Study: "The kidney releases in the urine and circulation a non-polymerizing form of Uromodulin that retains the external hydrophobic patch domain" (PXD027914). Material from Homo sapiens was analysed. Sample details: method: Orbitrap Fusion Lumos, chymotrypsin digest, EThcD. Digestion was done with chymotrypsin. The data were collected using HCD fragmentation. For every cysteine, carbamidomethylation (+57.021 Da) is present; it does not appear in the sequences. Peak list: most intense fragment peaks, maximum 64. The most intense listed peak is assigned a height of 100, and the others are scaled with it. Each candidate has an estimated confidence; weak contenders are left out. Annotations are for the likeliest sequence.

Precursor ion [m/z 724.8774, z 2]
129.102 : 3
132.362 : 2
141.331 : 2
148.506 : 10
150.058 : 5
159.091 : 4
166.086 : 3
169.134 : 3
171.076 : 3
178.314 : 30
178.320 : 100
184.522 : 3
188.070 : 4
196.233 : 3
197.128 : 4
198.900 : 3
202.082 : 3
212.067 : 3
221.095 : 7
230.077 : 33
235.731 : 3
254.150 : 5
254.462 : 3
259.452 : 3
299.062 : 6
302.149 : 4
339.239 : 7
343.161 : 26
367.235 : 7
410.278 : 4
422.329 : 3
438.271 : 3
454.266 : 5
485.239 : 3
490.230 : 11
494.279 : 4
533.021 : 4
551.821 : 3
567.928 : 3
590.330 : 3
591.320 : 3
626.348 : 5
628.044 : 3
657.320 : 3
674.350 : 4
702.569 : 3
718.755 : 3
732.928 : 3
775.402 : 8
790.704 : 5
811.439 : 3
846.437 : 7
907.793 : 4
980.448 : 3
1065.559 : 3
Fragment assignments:
  150.06 y1
  202.08 a2
  212.07 b2-H2O
  221.10 y2
  230.08 b2
  254.15 int PVG
  343.16 b3
  367.24 int PVGI
  454.27 int PVGIS
  490.23 b4
  657.32 b6-NH3
  674.35 b6
  775.40 y8
  846.44 y9
Candidates, best first:
#1 DNIFIAPVGISTAM [near certain]
Modifications: none; Formula: C65H105N15O20S; Monoisotopic mass: 1447.7381 Da; Cleavages seen: 7 of 13; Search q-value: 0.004; Taxon: Homo sapiens; Order not shown by the fragments: D1-N2, P7-T12